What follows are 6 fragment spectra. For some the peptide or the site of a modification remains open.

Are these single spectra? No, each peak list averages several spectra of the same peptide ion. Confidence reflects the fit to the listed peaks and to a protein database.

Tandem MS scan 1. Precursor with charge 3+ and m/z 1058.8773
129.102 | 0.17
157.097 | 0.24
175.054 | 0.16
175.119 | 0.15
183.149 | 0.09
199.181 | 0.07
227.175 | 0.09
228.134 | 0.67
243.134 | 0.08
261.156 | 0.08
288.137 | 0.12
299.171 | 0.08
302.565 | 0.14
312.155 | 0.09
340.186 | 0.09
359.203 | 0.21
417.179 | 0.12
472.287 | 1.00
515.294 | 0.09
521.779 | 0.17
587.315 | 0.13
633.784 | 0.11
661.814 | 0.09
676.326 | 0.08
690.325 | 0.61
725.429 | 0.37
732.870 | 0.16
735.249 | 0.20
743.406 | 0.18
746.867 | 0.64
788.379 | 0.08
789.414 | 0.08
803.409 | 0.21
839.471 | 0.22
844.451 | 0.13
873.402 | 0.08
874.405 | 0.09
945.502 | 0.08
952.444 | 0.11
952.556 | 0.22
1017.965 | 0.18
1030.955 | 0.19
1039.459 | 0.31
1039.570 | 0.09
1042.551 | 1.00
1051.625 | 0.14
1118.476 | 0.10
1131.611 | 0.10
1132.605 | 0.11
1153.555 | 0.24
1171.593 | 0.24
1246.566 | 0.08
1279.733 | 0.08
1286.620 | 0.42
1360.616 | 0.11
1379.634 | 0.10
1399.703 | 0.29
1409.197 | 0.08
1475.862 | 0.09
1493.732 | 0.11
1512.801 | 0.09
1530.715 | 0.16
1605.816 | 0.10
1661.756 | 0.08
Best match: [Carbamidomethyl]-LGLCCALIH[Carbamidomethyl]DPE[Carbamidomethyl]LLILDEPTTGVDPLSR
Reliability: less likely, 35%
Close rivals: [Carbamidomethyl]-LGLCCALIH[Carbamidomethyl]DPELLILD[Carbamidomethyl]EPTTGVDPLSR, less likely, 25%; [Carbamidomethyl]-LGLCCALIHD[Carbamidomethyl]PE[Carbamidomethyl]LLILDEPTTGVDPLSR, less likely, 5%; [Carbamidomethyl]-LGLCCALIH[Carbamidomethyl]D[Carbamidomethyl]PELLILDEPTTGVDPLSR, less likely, 5%
The fragments leave the site open.
Assigned peaks, taking the likeliest candidate:
129.102 | 0.17 int(GV-CO)
157.097 | 0.24 int(GV)
175.054 | 0.16 int(CA)
175.119 | 0.15 y1
183.149 | 0.09 ?
199.181 | 0.07 int(LI-CO)
227.175 | 0.09 int(LI)
228.134 | 0.67 b2
243.134 | 0.08 ?
261.156 | 0.08 ?
288.137 | 0.12 int(CAL)
299.171 | 0.08 ?
302.565 | 0.14 ?
312.155 | 0.09 int(VDP)
340.186 | 0.09 ?
359.203 | 0.21 ?
417.179 | 0.12 ?
472.287 | 1.00 y4
515.294 | 0.09 ?
521.779 | 0.17 y10++
587.315 | 0.13 y5
633.784 | 0.11 ?
661.814 | 0.09 ?
676.326 | 0.08 ?
690.325 | 0.61 ?
725.429 | 0.37 ?
732.870 | 0.16 ?
735.249 | 0.20 ?
743.406 | 0.18 y7
746.867 | 0.64 ?
788.379 | 0.08 ?
789.414 | 0.08 ?
803.409 | 0.21 ?
839.471 | 0.22 ?
844.451 | 0.13 b8
873.402 | 0.08 ?
874.405 | 0.09 ?
945.502 | 0.08 y9
952.444 | 0.11 ?
952.556 | 0.22 ?
1017.965 | 0.18 ?
1030.955 | 0.19 ?
1039.459 | 0.31 ?
1039.570 | 0.09 ?
1042.551 | 1.00 y10
1051.625 | 0.14 ?
1118.476 | 0.10 ?
1131.611 | 0.10 ?
1132.605 | 0.11 ?
1153.555 | 0.24 b10
1171.593 | 0.24 y11
1246.566 | 0.08 ?
1279.733 | 0.08 ?
1286.620 | 0.42 y12
1360.616 | 0.11 ?
1379.634 | 0.10 ?
1399.703 | 0.29 y13
1409.197 | 0.08 y25-NH3++
1475.862 | 0.09 ?
1493.732 | 0.11 ?
1512.801 | 0.09 y14
1530.715 | 0.16 ?
1605.816 | 0.10 ?
1661.756 | 0.08 ?

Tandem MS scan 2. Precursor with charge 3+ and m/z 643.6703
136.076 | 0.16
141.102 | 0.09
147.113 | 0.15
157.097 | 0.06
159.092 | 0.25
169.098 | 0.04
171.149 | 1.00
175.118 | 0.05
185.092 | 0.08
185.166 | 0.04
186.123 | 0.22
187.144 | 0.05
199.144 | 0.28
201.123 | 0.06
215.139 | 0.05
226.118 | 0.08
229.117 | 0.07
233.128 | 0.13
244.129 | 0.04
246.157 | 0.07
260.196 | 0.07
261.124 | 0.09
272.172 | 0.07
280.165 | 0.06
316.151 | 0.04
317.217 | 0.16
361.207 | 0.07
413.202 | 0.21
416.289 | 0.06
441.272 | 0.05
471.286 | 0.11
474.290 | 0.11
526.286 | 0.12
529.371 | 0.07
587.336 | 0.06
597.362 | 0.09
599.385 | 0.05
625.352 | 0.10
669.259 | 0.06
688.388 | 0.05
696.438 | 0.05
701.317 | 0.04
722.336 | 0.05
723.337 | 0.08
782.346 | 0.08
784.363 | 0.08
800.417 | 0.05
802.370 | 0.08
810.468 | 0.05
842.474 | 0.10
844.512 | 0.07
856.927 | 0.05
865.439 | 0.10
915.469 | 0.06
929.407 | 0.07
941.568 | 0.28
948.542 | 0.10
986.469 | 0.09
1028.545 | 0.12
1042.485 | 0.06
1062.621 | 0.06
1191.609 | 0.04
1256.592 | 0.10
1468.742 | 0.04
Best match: VVSGGTDNHLF[Deamidated]LVDLVDK
Reliability: highly likely, 90%
PTMs: deamidation on F11 | Intensity explained: 29% | Bond coverage: 6 of 17 | Protein match: Serine hydroxymethyltransferase (glyA, P0A825)
Assigned peaks:
136.076 | 0.16 ?
141.102 | 0.09 ?
147.113 | 0.15 y1
157.097 | 0.06 ?
159.092 | 0.25 ?
169.098 | 0.04 ?
171.149 | 1.00 a2
175.118 | 0.05 ?
185.092 | 0.08 ?
185.166 | 0.04 ?
186.123 | 0.22 ?
187.144 | 0.05 ?
199.144 | 0.28 b2
201.123 | 0.06 ?
215.139 | 0.05 ?
226.118 | 0.08 ?
229.117 | 0.07 ?
233.128 | 0.13 ?
244.129 | 0.04 y2-H2O
246.157 | 0.07 ?
260.196 | 0.07 ?
261.124 | 0.09 ?
272.172 | 0.07 ?
280.165 | 0.06 ?
316.151 | 0.04 ?
317.217 | 0.16 ?
361.207 | 0.07 y3
413.202 | 0.21 ?
416.289 | 0.06 ?
441.272 | 0.05 int(LVDL)
471.286 | 0.11 ?
474.290 | 0.11 y4
526.286 | 0.12 ?
529.371 | 0.07 ?
587.336 | 0.06 ?
597.362 | 0.09 ?
599.385 | 0.05 ?
625.352 | 0.10 ?
669.259 | 0.06 ?
688.388 | 0.05 y6
696.438 | 0.05 ?
701.317 | 0.04 ?
722.336 | 0.05 ?
723.337 | 0.08 ?
782.346 | 0.08 ?
784.363 | 0.08 ?
800.417 | 0.05 ?
802.370 | 0.08 ?
810.468 | 0.05 ?
842.474 | 0.10 ?
844.512 | 0.07 ?
856.927 | 0.05 y16-H2O++
865.439 | 0.10 ?
915.469 | 0.06 y17++
929.407 | 0.07 ?
941.568 | 0.28 ?
948.542 | 0.10 ?
986.469 | 0.09 ?
1028.545 | 0.12 ?
1042.485 | 0.06 ?
1062.621 | 0.06 ?
1191.609 | 0.04 ?
1256.592 | 0.10 ?
1468.742 | 0.04 ?

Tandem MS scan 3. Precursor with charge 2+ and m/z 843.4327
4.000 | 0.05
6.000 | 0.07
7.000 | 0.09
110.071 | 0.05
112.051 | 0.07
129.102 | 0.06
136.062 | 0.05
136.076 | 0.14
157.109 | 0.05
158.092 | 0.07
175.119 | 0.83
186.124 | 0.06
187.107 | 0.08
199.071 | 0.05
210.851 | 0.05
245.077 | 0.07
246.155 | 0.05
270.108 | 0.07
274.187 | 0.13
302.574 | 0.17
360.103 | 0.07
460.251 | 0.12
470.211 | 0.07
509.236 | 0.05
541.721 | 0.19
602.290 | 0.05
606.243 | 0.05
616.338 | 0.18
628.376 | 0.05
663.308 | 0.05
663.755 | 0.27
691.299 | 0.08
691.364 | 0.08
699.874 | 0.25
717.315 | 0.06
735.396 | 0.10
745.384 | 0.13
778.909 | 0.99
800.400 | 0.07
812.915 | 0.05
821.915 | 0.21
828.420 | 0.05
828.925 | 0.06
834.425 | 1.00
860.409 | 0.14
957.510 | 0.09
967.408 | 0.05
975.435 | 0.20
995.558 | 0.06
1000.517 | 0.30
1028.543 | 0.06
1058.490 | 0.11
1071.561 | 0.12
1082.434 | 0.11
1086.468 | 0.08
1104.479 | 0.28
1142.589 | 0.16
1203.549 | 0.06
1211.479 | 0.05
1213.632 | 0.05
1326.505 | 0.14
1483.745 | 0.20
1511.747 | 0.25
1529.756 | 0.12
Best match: ESAPAAAAPAAQPTLAAR with a sodium ion in place of a proton (+21.982 Da) (unlocalised)
Reliability: about even, 60%
Assigned peaks:
4.000 | 0.05 ?
6.000 | 0.07 ?
7.000 | 0.09 ?
110.071 | 0.05 ?
112.051 | 0.07 ?
129.102 | 0.06 ?
136.062 | 0.05 ?
136.076 | 0.14 ?
157.109 | 0.05 y1-H2O
158.092 | 0.07 y1-NH3
175.119 | 0.83 y1
186.124 | 0.06 ?
187.107 | 0.08 ?
199.071 | 0.05 ?
210.851 | 0.05 ?
245.077 | 0.07 ?
246.155 | 0.05 y2
270.108 | 0.07 ?
274.187 | 0.13 ?
302.574 | 0.17 ?
360.103 | 0.07 ?
460.251 | 0.12 ?
470.211 | 0.07 ?
509.236 | 0.05 ?
541.721 | 0.19 ?
602.290 | 0.05 ?
606.243 | 0.05 ?
616.338 | 0.18 ?
628.376 | 0.05 y6
663.308 | 0.05 a8
663.755 | 0.27 ?
691.299 | 0.08 b8
691.364 | 0.08 ?
699.874 | 0.25 ?
717.315 | 0.06 ?
735.396 | 0.10 ?
745.384 | 0.13 ?
778.909 | 0.99 ?
800.400 | 0.07 ?
812.915 | 0.05 ?
821.915 | 0.21 ?
828.420 | 0.05 ?
828.925 | 0.06 ?
834.425 | 1.00 precursor-H2O++
860.409 | 0.14 ?
957.510 | 0.09 ?
967.408 | 0.05 ?
975.435 | 0.20 ?
995.558 | 0.06 y10
1000.517 | 0.30 ?
1028.543 | 0.06 ?
1058.490 | 0.11 b12
1071.561 | 0.12 ?
1082.434 | 0.11 ?
1086.468 | 0.08 ?
1104.479 | 0.28 ?
1142.589 | 0.16 ?
1203.549 | 0.06 ?
1211.479 | 0.05 ?
1213.632 | 0.05 ?
1326.505 | 0.14 ?
1483.745 | 0.20 a17
1511.747 | 0.25 b17
1529.756 | 0.12 ?

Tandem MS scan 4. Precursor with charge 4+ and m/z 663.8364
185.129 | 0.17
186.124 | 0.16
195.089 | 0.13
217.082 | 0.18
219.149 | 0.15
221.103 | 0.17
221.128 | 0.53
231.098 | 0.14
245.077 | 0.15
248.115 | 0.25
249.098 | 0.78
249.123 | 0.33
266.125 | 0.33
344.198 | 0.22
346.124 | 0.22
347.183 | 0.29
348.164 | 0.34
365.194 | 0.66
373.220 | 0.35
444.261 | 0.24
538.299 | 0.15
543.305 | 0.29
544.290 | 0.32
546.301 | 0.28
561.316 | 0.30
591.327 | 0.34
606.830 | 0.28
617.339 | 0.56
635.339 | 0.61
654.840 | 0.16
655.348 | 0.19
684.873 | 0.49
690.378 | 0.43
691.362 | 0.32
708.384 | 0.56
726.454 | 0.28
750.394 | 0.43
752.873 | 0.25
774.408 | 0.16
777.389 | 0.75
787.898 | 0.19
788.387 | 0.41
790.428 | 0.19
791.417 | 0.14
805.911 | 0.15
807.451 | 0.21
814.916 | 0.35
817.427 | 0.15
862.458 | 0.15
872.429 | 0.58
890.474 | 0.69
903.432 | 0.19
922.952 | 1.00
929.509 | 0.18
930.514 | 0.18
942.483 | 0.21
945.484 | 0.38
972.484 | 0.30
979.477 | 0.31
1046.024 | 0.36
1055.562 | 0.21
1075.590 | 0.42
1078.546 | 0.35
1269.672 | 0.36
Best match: QHVPVFVTDEMVGHK[Carboxymethyl]LGEFAPTR
Reliability: highly likely, 90%
PTMs: carboxymethylation on K15 | Intensity explained: 39% | Bond coverage: 10 of 22 | Protein match: Small ribosomal subunit protein uS19 (rpsS, P0A7U3)
Assigned peaks:
185.129 | 0.17 ?
186.124 | 0.16 ?
195.089 | 0.13 ?
217.082 | 0.18 ?
219.149 | 0.15 ?
221.103 | 0.17 ?
221.128 | 0.53 ?
231.098 | 0.14 ?
245.077 | 0.15 ?
248.115 | 0.25 b2-H2O
249.098 | 0.78 b2-NH3
249.123 | 0.33 ?
266.125 | 0.33 b2
344.198 | 0.22 int(PVF)
346.124 | 0.22 int(TDE)
347.183 | 0.29 b3-H2O
348.164 | 0.34 b3-NH3
365.194 | 0.66 b3
373.220 | 0.35 y3
444.261 | 0.24 y4
538.299 | 0.15 ?
543.305 | 0.29 b5-H2O
544.290 | 0.32 b5-NH3
546.301 | 0.28 ?
561.316 | 0.30 b5
591.327 | 0.34 y5
606.830 | 0.28 ?
617.339 | 0.56 ?
635.339 | 0.61 ?
654.840 | 0.16 ?
655.348 | 0.19 ?
684.873 | 0.49 ?
690.378 | 0.43 b6-H2O
691.362 | 0.32 b6-NH3
708.384 | 0.56 b6
726.454 | 0.28 ?
750.394 | 0.43 ?
752.873 | 0.25 ?
774.408 | 0.16 ?
777.389 | 0.75 y7
787.898 | 0.19 ?
788.387 | 0.41 ?
790.428 | 0.19 b7-NH3
791.417 | 0.14 ?
805.911 | 0.15 ?
807.451 | 0.21 b7
814.916 | 0.35 ?
817.427 | 0.15 ?
862.458 | 0.15 ?
872.429 | 0.58 ?
890.474 | 0.69 y8
903.432 | 0.19 ?
922.952 | 1.00 ?
929.509 | 0.18 ?
930.514 | 0.18 ?
942.483 | 0.21 ?
945.484 | 0.38 ?
972.484 | 0.30 ?
979.477 | 0.31 ?
1046.024 | 0.36 ?
1055.562 | 0.21 ?
1075.590 | 0.42 ?
1078.546 | 0.35 ?
1269.672 | 0.36 ?

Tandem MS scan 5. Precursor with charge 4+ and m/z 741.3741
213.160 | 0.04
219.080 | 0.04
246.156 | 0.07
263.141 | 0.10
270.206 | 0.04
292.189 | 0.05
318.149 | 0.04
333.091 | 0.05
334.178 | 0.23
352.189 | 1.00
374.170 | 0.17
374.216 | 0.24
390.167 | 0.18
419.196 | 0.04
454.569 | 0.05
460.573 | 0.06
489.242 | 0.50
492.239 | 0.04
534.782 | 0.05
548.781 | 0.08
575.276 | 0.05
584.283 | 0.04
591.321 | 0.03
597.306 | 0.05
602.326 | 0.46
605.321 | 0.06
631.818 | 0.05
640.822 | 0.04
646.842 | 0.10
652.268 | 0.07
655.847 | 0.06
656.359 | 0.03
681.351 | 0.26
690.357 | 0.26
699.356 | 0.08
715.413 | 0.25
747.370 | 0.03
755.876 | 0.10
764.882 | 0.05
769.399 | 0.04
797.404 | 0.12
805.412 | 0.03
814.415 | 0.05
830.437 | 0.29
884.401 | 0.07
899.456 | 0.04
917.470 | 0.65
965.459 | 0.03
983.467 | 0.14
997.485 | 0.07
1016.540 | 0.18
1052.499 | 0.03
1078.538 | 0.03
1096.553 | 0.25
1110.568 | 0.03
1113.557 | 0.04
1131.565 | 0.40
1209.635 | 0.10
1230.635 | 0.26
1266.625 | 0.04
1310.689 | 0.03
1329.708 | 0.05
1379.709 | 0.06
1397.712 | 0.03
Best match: VLDDTMAVADILT[Carbamidomethyl]SMVVDVSDLLDQAR
Reliability: highly likely, 90%
PTMs: carbamidomethylation on T13 | Intensity explained: 44% | Bond coverage: 12 of 26 | Protein match: Adenylosuccinate synthetase (purA, P0A7D4)
Assigned peaks:
213.160 | 0.04 b2
219.080 | 0.04 int(SM)
246.156 | 0.07 y2
263.141 | 0.10 ?
270.206 | 0.04 ?
292.189 | 0.05 ?
318.149 | 0.04 int(SMV)
333.091 | 0.05 ?
334.178 | 0.23 ?
352.189 | 1.00 ?
374.170 | 0.17 ?
374.216 | 0.24 y3
390.167 | 0.18 ?
419.196 | 0.04 ?
454.569 | 0.05 ?
460.573 | 0.06 ?
489.242 | 0.50 y4
492.239 | 0.04 ?
534.782 | 0.05 ?
548.781 | 0.08 ?
575.276 | 0.05 ?
584.283 | 0.04 ?
591.321 | 0.03 ?
597.306 | 0.05 ?
602.326 | 0.46 y5
605.321 | 0.06 ?
631.818 | 0.05 ?
640.822 | 0.04 ?
646.842 | 0.10 ?
652.268 | 0.07 ?
655.847 | 0.06 ?
656.359 | 0.03 ?
681.351 | 0.26 ?
690.357 | 0.26 ?
699.356 | 0.08 ?
715.413 | 0.25 y6
747.370 | 0.03 ?
755.876 | 0.10 ?
764.882 | 0.05 ?
769.399 | 0.04 ?
797.404 | 0.12 ?
805.412 | 0.03 ?
814.415 | 0.05 ?
830.437 | 0.29 y7
884.401 | 0.07 ?
899.456 | 0.04 y8-H2O
917.470 | 0.65 y8
965.459 | 0.03 ?
983.467 | 0.14 ?
997.485 | 0.07 ?
1016.540 | 0.18 y9
1052.499 | 0.03 ?
1078.538 | 0.03 ?
1096.553 | 0.25 ?
1110.568 | 0.03 ?
1113.557 | 0.04 y10-H2O
1131.565 | 0.40 y10
1209.635 | 0.10 ?
1230.635 | 0.26 y11
1266.625 | 0.04 ?
1310.689 | 0.03 ?
1329.708 | 0.05 y12
1379.709 | 0.06 ?
1397.712 | 0.03 b13-H2O

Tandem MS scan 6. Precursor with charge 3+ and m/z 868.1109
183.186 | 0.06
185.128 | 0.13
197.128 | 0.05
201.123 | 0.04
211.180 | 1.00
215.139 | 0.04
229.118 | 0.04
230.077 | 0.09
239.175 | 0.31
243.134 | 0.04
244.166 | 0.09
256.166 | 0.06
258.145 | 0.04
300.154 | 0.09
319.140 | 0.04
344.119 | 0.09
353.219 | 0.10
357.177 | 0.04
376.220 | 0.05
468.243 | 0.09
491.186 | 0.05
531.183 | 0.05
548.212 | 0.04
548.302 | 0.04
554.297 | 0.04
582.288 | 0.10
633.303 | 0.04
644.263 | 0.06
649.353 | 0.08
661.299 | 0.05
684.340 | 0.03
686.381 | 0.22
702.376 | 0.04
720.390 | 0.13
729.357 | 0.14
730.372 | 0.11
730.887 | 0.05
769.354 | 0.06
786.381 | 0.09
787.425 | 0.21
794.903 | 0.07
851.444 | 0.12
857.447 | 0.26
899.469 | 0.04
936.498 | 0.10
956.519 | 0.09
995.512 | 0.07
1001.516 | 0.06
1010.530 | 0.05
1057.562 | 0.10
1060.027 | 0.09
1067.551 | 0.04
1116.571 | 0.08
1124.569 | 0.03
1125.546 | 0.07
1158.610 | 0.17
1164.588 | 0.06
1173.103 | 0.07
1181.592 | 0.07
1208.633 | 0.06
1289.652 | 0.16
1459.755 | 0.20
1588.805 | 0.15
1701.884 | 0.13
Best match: [Formyl]-VINDNFGIIEGLMTTVHATTATQK
Reliability: almost certain, 99%
PTMs: formylation on the N-terminus | Intensity explained: 40% | Bond coverage: 16 of 23 | Protein match: Glyceraldehyde-3-phosphate dehydrogenase A (gapA, P0A9B2)
Assigned peaks:
183.186 | 0.06 ?
185.128 | 0.13 ?
197.128 | 0.05 ?
201.123 | 0.04 ?
211.180 | 1.00 ?
215.139 | 0.04 ?
229.118 | 0.04 ?
230.077 | 0.09 ?
239.175 | 0.31 ?
243.134 | 0.04 ?
244.166 | 0.09 ?
256.166 | 0.06 ?
258.145 | 0.04 y2-NH3
300.154 | 0.09 int(IEG)
319.140 | 0.04 int(NFG)
344.119 | 0.09 int(NDN)
353.219 | 0.10 ?
357.177 | 0.04 ?
376.220 | 0.05 y3
468.243 | 0.09 ?
491.186 | 0.05 int(NDNF)
531.183 | 0.05 ?
548.212 | 0.04 ?
548.302 | 0.04 y5
554.297 | 0.04 ?
582.288 | 0.10 ?
633.303 | 0.04 ?
644.263 | 0.06 ?
649.353 | 0.08 y6
661.299 | 0.05 ?
684.340 | 0.03 ?
686.381 | 0.22 ?
702.376 | 0.04 y7-H2O
720.390 | 0.13 y7
729.357 | 0.14 ?
730.372 | 0.11 ?
730.887 | 0.05 ?
769.354 | 0.06 ?
786.381 | 0.09 y15-NH3++
787.425 | 0.21 ?
794.903 | 0.07 y15++
851.444 | 0.12 y16++
857.447 | 0.26 y8
899.469 | 0.04 y17-NH3++
936.498 | 0.10 y18++
956.519 | 0.09 y9
995.512 | 0.07 ?
1001.516 | 0.06 y19-NH3++
1010.530 | 0.05 ?
1057.562 | 0.10 y10
1060.027 | 0.09 ?
1067.551 | 0.04 ?
1116.571 | 0.08 ?
1124.569 | 0.03 y21++
1125.546 | 0.07 b10-H2O
1158.610 | 0.17 y11
1164.588 | 0.06 b22++
1173.103 | 0.07 ?
1181.592 | 0.07 y22++
1208.633 | 0.06 ?
1289.652 | 0.16 y12
1459.755 | 0.20 y14
1588.805 | 0.15 y15
1701.884 | 0.13 y16

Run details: The sample is from Escherichia coli. Fragmented using HCD.